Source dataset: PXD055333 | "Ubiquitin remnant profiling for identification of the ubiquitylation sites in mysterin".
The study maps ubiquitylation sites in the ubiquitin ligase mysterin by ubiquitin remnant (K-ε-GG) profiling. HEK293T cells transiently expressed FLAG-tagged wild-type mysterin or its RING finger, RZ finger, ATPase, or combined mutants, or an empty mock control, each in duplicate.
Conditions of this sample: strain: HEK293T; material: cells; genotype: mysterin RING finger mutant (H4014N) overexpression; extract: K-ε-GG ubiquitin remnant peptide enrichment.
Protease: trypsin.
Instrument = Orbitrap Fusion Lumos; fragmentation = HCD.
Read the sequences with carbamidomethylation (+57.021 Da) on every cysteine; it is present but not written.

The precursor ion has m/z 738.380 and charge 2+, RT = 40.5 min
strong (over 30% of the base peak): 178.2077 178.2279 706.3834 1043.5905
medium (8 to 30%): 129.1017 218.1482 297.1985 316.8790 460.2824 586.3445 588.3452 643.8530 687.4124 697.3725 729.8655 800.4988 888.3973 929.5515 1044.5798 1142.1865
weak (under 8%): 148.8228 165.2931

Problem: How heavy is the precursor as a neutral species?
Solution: A neutral mass of 1474.745 Da follows from (m/z − 1.00728) × 2.

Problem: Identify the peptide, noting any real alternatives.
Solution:
#1 (ac)-M(ox)DKNELVQK(gg)AK | 0.98

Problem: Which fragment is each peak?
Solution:
129.1017	y1-H2O
218.1482	y2
460.2824	y3
586.3445	y9++
588.3452	y4
643.8530	y10++
687.4124	y5
706.3834	precursor-CH4SO++
729.8655	precursor-NH3++
800.4988	y6
888.3973	b7
929.5515	y7
1043.5905	y8

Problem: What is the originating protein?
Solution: 14-3-3 protein zeta/delta (YWHAZ, P63104), residues 1 to 11.